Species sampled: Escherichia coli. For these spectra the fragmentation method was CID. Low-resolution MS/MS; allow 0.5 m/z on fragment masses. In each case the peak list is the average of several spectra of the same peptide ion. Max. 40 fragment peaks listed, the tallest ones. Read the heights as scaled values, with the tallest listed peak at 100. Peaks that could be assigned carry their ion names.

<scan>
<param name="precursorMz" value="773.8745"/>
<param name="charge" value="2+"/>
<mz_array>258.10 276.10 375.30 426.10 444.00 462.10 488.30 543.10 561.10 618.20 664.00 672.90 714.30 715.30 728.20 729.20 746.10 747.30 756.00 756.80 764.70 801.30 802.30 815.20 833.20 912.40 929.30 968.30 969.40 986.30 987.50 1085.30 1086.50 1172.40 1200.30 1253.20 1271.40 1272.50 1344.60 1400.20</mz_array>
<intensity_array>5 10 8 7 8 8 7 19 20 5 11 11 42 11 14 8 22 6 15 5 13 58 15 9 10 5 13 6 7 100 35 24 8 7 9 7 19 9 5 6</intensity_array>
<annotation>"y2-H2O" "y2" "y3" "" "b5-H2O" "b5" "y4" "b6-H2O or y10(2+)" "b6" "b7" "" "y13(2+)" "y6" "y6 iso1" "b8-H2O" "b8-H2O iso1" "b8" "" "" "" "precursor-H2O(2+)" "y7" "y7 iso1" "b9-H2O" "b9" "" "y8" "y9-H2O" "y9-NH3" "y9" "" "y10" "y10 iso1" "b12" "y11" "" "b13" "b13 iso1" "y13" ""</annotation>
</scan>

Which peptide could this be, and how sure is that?
1. AMGSDVGQSPELVEK 0.99

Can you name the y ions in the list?
y2, y3, y4, y6, y7, y8, y9, y10, y11 and y13.

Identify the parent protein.
NAD-dependent dihydropyrimidine dehydrogenase subunit PreA (preA, P25889), residues 144 to 158.

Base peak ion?
m/z 986.30 corresponds to y9, i.e. the last 9 residues (GQSPELVEK), charge 1+.